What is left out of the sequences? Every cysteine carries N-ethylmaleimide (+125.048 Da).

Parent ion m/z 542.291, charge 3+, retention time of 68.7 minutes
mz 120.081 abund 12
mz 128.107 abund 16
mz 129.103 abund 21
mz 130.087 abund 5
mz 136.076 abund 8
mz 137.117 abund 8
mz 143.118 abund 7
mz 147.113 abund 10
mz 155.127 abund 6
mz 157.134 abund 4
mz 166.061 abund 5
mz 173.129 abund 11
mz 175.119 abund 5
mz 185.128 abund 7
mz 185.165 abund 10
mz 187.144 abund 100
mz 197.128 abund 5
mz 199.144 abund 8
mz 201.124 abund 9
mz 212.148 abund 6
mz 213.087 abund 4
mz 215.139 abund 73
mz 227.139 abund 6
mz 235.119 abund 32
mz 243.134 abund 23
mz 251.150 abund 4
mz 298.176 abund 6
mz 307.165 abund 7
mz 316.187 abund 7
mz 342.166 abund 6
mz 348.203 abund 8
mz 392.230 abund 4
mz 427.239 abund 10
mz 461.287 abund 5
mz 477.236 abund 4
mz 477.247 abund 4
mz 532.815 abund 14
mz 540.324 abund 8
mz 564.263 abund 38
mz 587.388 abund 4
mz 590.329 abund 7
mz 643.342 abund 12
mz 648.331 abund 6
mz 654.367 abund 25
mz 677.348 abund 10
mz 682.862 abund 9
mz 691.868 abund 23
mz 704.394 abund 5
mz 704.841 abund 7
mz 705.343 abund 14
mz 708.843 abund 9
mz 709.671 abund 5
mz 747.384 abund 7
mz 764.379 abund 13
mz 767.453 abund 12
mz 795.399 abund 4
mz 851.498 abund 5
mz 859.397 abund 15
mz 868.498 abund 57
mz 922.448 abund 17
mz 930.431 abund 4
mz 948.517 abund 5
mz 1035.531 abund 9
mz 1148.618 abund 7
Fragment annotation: 147.113: y1 | 477.236: y4 | 564.263: y5 | 677.348: y6 | 764.379: y7 | 922.448: y9 | 1035.531: y10 | 643.342: y12^2+ | 691.868: y13^2+ | 243.134: b2 | 477.247: b4 | 590.329: b5 | 948.517: b9 | 129.103: y1-18 | 130.087: y1-17 | 682.862: y13-18^2+ | 747.384: y14-18^2+ | 215.139: a2 | 348.203: internal-PHL | 461.287: internal-PHLL
Top candidate: IEPHLLGTSISNTDK
Conf.: confident, 99%
Lower-ranked matches: none close
Mods: none; Explained intensity: 37%; Bonds covered: 10 of 14; Source protein: Transcription initiation factor TFIID subunit 6 (Taf6, P49847); Protein positions: 398-412; Taxon: Drosophila melanogaster; Neutral mass: 1623.851 Da

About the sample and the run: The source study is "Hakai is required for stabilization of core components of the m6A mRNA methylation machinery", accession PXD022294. The sample material stems from Drosophila melanogaster. Conditions of this sample: strain: S2R+; material: cells; silac mix: Hakai knockdown (heavy) vs lacZ control knockdown (light), forward. Digest: trypsin. The measurements used Q Exactive Plus as the mass spectrometer and HCD for fragmentation.